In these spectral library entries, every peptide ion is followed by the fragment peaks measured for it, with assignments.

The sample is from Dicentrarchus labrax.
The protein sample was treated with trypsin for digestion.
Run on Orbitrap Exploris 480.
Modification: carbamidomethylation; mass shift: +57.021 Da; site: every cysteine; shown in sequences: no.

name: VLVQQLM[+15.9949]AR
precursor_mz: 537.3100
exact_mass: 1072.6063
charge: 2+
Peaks
120.081/260
129.102/312
131.081/112
136.076/126
147.113/106
155.082/66
159.092/67
171.149/94
173.092/58
175.119/172 <y1>
185.165/1000 <a2>
199.180/53
211.107/60
213.160/935 <b2>
228.134/188 <internal-VQ>
244.166/73
246.156/86 <y2>
299.060/78
300.062/91
304.162/54
312.228/77 <b3>
372.695/167
393.192/119 <y3>
413.715/67
442.284/81
506.277/198 <y4>
516.223/57
570.337/202 <y5-CH4SO>
581.268/82
582.262/56
617.318/62
634.334/469 <y5>
681.368/67
698.395/402 <y6-CH4SO>
745.371/125 <y6-NH3>
762.393/584 <y6>
797.464/441 <y7-CH4SO>
861.462/492 <y7>
872.425/51
974.544/53 <y8>
//
Probability correct: 99%

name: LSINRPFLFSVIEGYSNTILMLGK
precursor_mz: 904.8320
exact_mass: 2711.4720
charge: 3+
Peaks
120.081/633 <immonium F>
129.102/205 <y1-H2O>
136.076/382 <immonium Y>
147.113/126 <y1>
201.123/168 <b2>
204.134/787 <y2>
215.139/146 <internal-TI>
243.134/203 <internal-IE>
245.129/126 <internal-PF>
300.154/147 <internal-IEG>
317.218/448 <y3>
448.258/434 <y4>
471.280/164 <b8^2+>
544.816/153 <b9^2+>
561.344/440 <y5>
579.327/727 <b10-H2O^2+>
584.353/193 <b5>
588.333/267 <b10^2+>
628.859/210 <b11-H2O^2+>
674.430/153 <y6>
775.468/161 <y7>
828.470/249 <b7>
889.518/252 <y8>
941.557/419 <b8>
975.531/125
976.548/525 <y9>
1088.629/287 <b9>
1139.612/299 <y10>
1157.647/461 <b10-H2O>
1175.656/487 <b10>
1196.634/867 <y11>
1246.732/379 <a11>
1274.725/1000 <b11>
1307.670/117 <y12-H2O>
1325.678/623 <y12>
1359.816/136 <a12>
1387.808/257 <b12>
1438.767/220 <y13>
1516.848/134 <b13>
1573.876/144 <b14>
//
Probability correct: 99%

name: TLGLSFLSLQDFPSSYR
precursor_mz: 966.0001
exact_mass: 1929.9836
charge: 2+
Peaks
120.081/77 <immonium F>
126.055/101
138.055/316
168.066/98
175.119/130 <y1>
187.144/321 <a2>
201.105/79
204.087/134
215.139/221 <b2>
258.145/62 <internal-GLS>
272.161/422 <b3>
357.250/106
445.176/67
454.268/62 <b5-H2O>
488.251/100
601.336/114 <b6-H2O>
609.300/380 <y5>
756.368/499 <y6>
871.394/209 <y7>
897.412/68
999.454/362 <y8>
1043.621/116
1044.625/149
1112.540/299 <y9>
1142.693/97
1143.695/162
1182.554/61 <y10-NH3>
1197.585/81
1198.588/169
1199.573/1000 <y10>
1256.779/121
1296.646/75
1297.646/145
1298.649/165
1312.654/420 <y11>
1459.724/260 <y12>
1546.755/438 <y13>
1700.836/68
1716.868/111 <y15>
1717.849/84
//
Probability correct: 99%

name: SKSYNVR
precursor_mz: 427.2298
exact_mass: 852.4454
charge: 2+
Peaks
129.102/1000
158.093/28 <y1-NH3>
169.134/28
171.113/40
175.119/94 <y1>
181.097/14
185.165/18
198.124/47 <b2-H2O>
199.108/28 <b2-NH3>
216.135/144 <b2>
233.133/31
257.161/20 <y2-NH3>
272.172/40
285.156/23 <b3-H2O>
303.165/22 <b3>
321.688/15
359.194/14
365.143/19 <internal-SYN>
371.205/21 <y3-NH3>
375.210/21
383.715/46 <y6^2+>
386.215/31
387.208/17
388.231/41 <y3>
395.720/25
402.247/19
408.684/16
417.688/14
418.227/34 <precursor-H2O^2+>
480.270/24
503.295/21
514.276/24
551.295/137 <y4>
594.313/66
620.316/59 <y5-H2O>
621.308/33
638.327/952 <y5>
642.373/35
717.385/18
718.374/14
//
Probability correct: 98%

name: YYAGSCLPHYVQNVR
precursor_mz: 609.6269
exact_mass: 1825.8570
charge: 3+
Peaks
129.102/37
133.043/37 <immonium C(cam)>
136.076/1000 <immonium Y>
175.119/69 <y1>
235.116/51
272.172/57
299.139/443 <a2>
305.091/33 <internal-GSC>
327.132/84 <b2>
355.070/36
376.129/31 <internal-AGSC>
429.187/48
441.720/47
450.233/80
457.183/37
458.247/42 <y7^2+>
461.219/51
478.744/91
506.770/127 <y8^2+>
516.290/40 <y4>
543.274/33
543.769/57
552.279/610
579.778/31
592.275/34
592.773/35
600.787/87
601.281/270
615.357/66 <y5>
715.355/85 <y12^2+>
745.375/78
750.873/218 <y13^2+>
762.401/95
778.422/110 <y6>
832.404/50 <y14^2+>
915.479/62 <y7>
947.413/38
1012.533/495 <y8>
1062.480/37
1125.614/29 <y9>
//
Probability correct: 99%